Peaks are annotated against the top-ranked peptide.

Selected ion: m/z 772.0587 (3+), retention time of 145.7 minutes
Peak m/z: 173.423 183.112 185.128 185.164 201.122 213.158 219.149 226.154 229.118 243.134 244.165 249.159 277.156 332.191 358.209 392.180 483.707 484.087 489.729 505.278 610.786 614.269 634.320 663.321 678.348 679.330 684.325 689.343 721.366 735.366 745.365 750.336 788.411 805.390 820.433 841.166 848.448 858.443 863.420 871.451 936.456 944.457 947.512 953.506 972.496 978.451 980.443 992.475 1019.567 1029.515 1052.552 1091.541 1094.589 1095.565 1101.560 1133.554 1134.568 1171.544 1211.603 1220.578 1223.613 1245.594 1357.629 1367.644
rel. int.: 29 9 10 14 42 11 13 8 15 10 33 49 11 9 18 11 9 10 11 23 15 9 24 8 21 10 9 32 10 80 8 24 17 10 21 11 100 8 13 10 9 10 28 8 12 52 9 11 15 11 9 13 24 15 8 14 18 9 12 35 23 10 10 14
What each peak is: int. VI-CO at 185.164, a2 at 201.122, int. VI at 213.158, y2-H2O at 226.154, b2 at 229.118, int. IE at 243.134, y2 at 244.165, y3 at 358.209, b9(2+) at 489.729, y4 at 505.278, b11(2+) at 610.786, y5 at 634.320, b6 at 678.348, b12(2+) at 684.325, b7 at 735.366, y7 at 848.448, b8 at 863.420, y8 at 947.512, b9 at 978.451, b10 at 1091.541, y9 at 1094.589, b11 at 1220.578, y10 at 1223.613, b12 at 1367.644
Potential peptides:
1) DLSKYAGQDIEFVITEFNPK: 99%
Chemical formula: C106H160N24O34
Theoretical neutral mass: 2313.1529 Da
Precursor mass error: +0.6 ppm
Bonds covered: 13 of 19
Order not fixed by the main ion series: D1-L2, S3-A6, I14-T15, P19-K20

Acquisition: Study of urolithin metabolism by gut Enterocloster species. Cultures of E. asparagiformis, E. citroniae and E. pacaense were treated with urolithin M6 or DMSO vehicle, and untargeted proteomics was used to find proteins induced by the urolithin, leading to a 10-hydroxy urolithin dehydroxylase operon (uxd). Sample details: material: cell lysate; treatment: vehicle (DMSO); time: 4 h. The proteins had been digested by trypsin. The spectra were recorded on Orbitrap Fusion.